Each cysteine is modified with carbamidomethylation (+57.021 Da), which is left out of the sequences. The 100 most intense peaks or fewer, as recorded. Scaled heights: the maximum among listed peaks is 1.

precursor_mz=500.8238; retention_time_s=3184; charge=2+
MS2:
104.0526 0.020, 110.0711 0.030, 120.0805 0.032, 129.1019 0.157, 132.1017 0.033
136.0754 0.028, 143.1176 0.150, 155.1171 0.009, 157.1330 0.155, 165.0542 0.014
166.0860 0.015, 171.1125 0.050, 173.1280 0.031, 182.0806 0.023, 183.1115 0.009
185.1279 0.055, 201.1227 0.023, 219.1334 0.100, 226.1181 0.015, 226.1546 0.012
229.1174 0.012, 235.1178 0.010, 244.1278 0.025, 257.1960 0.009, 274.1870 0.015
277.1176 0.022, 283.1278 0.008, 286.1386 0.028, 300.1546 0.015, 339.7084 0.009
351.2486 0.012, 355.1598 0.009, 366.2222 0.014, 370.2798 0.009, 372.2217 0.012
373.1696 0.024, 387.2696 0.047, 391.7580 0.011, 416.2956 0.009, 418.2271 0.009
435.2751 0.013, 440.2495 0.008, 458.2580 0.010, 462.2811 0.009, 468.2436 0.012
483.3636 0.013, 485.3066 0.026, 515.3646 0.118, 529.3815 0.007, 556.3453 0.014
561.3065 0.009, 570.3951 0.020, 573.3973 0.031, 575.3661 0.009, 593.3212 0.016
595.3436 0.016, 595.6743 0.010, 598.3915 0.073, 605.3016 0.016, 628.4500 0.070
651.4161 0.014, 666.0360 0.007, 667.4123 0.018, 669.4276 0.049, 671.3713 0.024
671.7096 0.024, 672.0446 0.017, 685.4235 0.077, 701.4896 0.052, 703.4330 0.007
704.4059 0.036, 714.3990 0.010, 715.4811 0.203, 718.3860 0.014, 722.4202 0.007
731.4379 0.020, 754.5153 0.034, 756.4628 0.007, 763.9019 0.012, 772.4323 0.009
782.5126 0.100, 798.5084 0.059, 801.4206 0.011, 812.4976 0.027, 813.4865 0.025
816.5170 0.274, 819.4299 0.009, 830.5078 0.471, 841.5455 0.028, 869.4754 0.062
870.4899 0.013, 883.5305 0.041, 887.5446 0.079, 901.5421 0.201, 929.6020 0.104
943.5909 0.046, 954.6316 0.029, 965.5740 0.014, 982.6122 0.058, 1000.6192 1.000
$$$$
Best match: ALDKKLLSL
Probability correct: 0.99
Molecular formula: C46H85N11O13
Calculated monoisotopic mass: 999.6328 Da
Precursor mass error: +0.2 ppm
Matched intensity: 24%
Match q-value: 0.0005
Precursor neutral mass: 999.633 Da
Peak assignments:
y1	132.1017
y2	219.1334
y5	573.3973
y6	701.4896
y6^2+	351.2486
y7	816.5170
y8	929.6020
b2	185.1279
b3	300.1546
b5	556.3453
b6	669.4276
b7	782.5126
b7^2+	391.7580
b8^2+	435.2751
y2-H2O	201.1227
y7-H2O	798.5084
b6-H2O	651.4161
a2	157.1330
a7	754.5153
KKL internal	370.2798
DKK internal	372.2217
KKLL internal	483.3636
LDKK internal	485.3066

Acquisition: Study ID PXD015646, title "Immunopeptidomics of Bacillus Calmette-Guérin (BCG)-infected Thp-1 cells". Recorded for this sample: organism: Homo sapiens infected with Mycobacterium bovis BCG; strain: THP-1; material: macrophage-like cells (PMA-differentiated); treatment: infection with BCG-GFP; extract: HLA class I-bound peptides (W6/32 immunoprecipitation); fraction: pooled even HPLC fractions. Enzyme: none (no digestion step). Instrument | Orbitrap Fusion Lumos.